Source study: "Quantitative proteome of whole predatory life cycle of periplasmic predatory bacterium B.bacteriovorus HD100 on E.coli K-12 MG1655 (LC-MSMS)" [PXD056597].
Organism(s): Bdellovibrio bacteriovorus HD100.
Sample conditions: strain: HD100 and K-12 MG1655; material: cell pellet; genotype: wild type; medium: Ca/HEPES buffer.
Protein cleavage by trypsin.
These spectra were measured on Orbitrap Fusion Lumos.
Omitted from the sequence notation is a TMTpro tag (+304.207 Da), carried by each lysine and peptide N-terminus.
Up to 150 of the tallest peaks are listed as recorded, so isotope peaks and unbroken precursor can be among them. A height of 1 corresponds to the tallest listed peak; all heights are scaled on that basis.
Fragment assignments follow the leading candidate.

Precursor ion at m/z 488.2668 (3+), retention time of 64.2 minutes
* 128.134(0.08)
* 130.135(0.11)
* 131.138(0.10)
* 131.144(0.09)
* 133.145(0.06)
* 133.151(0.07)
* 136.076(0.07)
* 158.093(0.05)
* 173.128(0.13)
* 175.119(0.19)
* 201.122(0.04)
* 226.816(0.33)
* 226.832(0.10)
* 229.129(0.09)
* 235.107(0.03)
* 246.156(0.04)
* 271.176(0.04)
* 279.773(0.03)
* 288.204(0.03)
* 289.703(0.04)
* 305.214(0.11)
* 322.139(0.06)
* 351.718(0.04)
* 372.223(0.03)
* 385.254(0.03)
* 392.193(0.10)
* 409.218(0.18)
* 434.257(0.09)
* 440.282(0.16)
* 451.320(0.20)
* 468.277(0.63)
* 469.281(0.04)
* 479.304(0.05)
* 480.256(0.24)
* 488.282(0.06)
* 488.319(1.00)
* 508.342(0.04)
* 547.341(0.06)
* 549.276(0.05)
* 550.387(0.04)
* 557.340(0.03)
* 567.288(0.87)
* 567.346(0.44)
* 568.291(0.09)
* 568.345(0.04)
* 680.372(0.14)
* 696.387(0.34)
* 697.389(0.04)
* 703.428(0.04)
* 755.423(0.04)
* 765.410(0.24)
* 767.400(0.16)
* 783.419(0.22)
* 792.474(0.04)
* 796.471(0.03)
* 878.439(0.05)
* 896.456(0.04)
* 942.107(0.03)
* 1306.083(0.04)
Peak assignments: 175.119 [y1], 246.156 [y2], 409.218 [y3], 480.256 [y4], 567.288 [y5], 680.372 [y6], 767.400 [y7], 468.277 [b1], 567.346 [b2], 696.387 [b3], 783.419 [b4], 158.093 [y1-17], 229.129 [y2-17], 392.193 [y3-17], 549.276 [y5-18], 878.439 [y8-18], 765.410 [b4-18], 440.282 [a1], 755.423 [a4], 173.128 [internal SL-28], 201.122 [internal SL], 235.107 [internal AY], 322.139 [internal SAY], 136.076 [imm Y], 305.214 [whole tag], 128.134 [tag reporter], 130.135 [tag reporter], 131.138 [tag reporter], 131.144 [tag reporter], 133.145 [tag reporter], 133.151 [tag reporter], 469.281 [b1 13C], 568.291 [y5 13C], 568.345 [b2 13C], 697.389 [b3 13C]
Potential peptides:
- YVESLSAYAR | almost certain
Modifications: only the fixed ones; Precursor error: -0.2 ppm; Backbone bonds with an ion: 9 of 9; Measured neutral mass: 1461.779 Da